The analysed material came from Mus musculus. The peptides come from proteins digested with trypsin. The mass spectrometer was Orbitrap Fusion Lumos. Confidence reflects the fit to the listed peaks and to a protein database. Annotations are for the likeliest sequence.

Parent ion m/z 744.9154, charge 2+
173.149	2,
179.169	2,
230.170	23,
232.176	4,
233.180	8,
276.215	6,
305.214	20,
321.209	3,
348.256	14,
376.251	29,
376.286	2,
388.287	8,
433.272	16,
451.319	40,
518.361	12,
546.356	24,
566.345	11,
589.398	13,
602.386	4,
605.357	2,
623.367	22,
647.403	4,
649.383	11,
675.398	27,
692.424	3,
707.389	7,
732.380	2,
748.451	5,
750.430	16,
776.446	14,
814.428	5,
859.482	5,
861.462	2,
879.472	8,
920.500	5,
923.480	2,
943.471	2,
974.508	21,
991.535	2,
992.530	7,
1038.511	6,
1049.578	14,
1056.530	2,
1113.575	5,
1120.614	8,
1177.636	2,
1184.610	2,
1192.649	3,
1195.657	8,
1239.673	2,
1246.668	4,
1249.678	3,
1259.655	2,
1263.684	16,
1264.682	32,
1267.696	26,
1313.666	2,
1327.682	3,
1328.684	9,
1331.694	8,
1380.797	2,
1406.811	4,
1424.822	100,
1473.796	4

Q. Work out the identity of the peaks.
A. 451.319 = y1 +K[+304.2071] | 566.345 = y2 +D | 814.428 = y4 +TM[+15.9949] | 943.471 = y5 +E | 1113.575 = y7 +GL | 376.251 = b1 +[+304.2071]-A | 433.272 = b2 +G | 546.356 = b3 +L | 675.398 = b4 +E | 776.446 = b5 +T | 923.480 = b6 +M[+15.9949] | 1038.511 = b7 +D | 649.383 = y3-CH4SO | 750.430 = y4-CH4SO | 879.472 = y5-CH4SO | 1049.578 = y7-CH4SO | 859.482 = b6-CH4SO | 974.508 = b7-CH4SO | 348.256 = a1 | 518.361 = a3 | 647.403 = a4 | 748.451 = a5 | 305.214 = intact tag

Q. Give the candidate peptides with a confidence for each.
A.
  [+304.2071]-AGLETM[+15.9949]DK[+304.2071] (high)